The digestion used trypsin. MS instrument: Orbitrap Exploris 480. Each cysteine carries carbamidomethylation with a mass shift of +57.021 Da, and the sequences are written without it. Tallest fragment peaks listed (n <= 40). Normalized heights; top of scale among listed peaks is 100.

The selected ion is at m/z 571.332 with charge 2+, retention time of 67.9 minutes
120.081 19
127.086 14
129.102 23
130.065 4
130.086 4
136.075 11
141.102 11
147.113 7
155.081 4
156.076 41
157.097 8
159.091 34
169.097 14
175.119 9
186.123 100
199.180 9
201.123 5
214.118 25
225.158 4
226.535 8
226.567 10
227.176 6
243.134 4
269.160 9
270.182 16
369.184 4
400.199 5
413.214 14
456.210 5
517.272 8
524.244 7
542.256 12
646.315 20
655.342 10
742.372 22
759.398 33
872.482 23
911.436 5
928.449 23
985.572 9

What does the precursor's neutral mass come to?
In daltons, 1140.649, from (m/z − 1.00728) × 2.

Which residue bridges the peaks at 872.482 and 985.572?
Gap 113.090: leucine or isoleucine (L/I), residue mass 113.084.

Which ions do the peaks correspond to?
175.119 (y1), 517.272 (y4), 646.315 (y5), 759.398 (y6), 872.482 (y7), 985.572 (y8), 157.097 (b2), 270.182 (b3), 742.372 (y6-NH3), 129.102 (a2)

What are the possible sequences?
  GVLLLENVER 99%

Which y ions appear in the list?
y1, y4, y5, y6, y7 and y8.

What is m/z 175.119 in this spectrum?
m/z: 175.119 | Ion: y1 | Description: the last residue (R), charge 1+